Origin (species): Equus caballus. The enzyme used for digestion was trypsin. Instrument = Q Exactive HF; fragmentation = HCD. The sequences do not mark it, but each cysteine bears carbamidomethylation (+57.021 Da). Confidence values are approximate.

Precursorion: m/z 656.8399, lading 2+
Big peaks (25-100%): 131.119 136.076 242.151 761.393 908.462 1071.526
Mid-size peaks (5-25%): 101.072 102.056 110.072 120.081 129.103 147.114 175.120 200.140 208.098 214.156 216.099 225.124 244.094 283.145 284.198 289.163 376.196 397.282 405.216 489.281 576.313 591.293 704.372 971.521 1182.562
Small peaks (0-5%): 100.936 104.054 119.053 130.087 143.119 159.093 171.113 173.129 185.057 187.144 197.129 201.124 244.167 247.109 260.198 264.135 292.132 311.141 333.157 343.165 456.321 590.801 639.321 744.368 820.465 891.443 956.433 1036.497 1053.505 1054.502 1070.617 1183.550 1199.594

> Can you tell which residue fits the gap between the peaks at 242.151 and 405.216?
A difference of 163.065 is observed; it matches tyrosine (Y), residue mass 163.063.

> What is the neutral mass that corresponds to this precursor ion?
1311.665 Da, from (m/z − 1.00728) × 2.

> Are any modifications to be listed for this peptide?
Modifications to report: none.

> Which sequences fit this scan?
LQYFGQSLSGGR - confident

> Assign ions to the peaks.
175.12	y1
289.16	y3
376.20	y4
489.28	y5
576.31	y6
704.37	y7
761.39	y8
908.46	y9
1071.53	y10
1199.59	y11
242.15	b2
405.22	b3
744.37	y8-NH3
891.44	y9-NH3
1054.50	y10-NH3
1182.56	y11-NH3
225.12	b2-NH3
591.29	b5-H2O
214.16	a2
173.13	int(SL-CO)
201.12	int(SL)
216.10	int(QS)
264.14	int(QY-CO)
283.15	int(YF-CO)
292.13	int(QY)
311.14	int(YF)
333.16	int(FGQ)
101.07	imm. Q
120.08	imm. F
136.08	imm. Y

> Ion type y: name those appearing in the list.
y1, y3, y4, y5, y6, y7, y8, y9, y10 and y11.